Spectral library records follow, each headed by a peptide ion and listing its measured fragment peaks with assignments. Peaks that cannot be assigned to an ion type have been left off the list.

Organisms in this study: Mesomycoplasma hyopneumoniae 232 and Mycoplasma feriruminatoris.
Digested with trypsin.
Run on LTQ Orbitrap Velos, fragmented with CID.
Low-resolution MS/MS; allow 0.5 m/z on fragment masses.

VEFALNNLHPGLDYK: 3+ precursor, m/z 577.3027
201.11:3 a2
229.04:7 b2
310.18:5 y2
501.41:6 y13+++
642.61:13 y11++
678.13:16 y12++
692.43:4 y6
693.48:2 y6 13C
711.10:5 b13++
751.65:100 y13++
816.13:6 y14++
Confidence: 99%

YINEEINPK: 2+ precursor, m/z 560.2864
244.10:6 y2
249.13:32 a2
277.07:12 b2
341.15:2 y3-NH3
358.15:10 y3
373.18:2 b3-H2O
391.19:5 b3
422.29:5 y7++
471.28:11 y4
472.37:2 y4 13C
600.30:14 y5
601.36:2 y5 13C
649.30:5 b5
729.37:16 y6
730.38:3 y6 13C
745.39:3 b6-NH3
762.42:5 b6
826.38:7 y7-NH3
843.41:100 y7
844.40:20 y7 13C
859.38:3 b7-NH3
860.48:2 b7-NH3 13C
876.39:4 b7
877.43:2 b7 13C
Confidence: 99%